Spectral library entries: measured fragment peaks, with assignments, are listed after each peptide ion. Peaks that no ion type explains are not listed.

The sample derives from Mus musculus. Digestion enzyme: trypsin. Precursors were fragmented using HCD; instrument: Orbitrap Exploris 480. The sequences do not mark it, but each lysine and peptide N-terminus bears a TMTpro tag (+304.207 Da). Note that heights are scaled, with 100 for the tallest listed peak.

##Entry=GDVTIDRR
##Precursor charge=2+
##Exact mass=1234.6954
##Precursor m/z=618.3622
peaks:
158.0939 = 5 "y_1-NH3"
175.1205 = 100 "y_1"
305.2164 = 9 "cleaved tag"
313.2120 = 9 "y_2-H2O"
314.1964 = 11 "y_2-NH3"
331.2230 = 34 "y_2"
477.2671 = 20 "b_2"
531.3044 = 11 "b_7^2+"
576.3376 = 6 "b_3"
609.3553 = 56 "parent-H2O^2+"
677.3857 = 8 "b_4"
741.4424 = 7 "y_6-H2O"
759.4539 = 7 "y_6"
790.4723 = 6 "b_5"
905.5007 = 28 "b_6"
1033.6106 = 4 "a_7"
1061.6017 = 12 "b_7"
$$$$
ID confidence: confident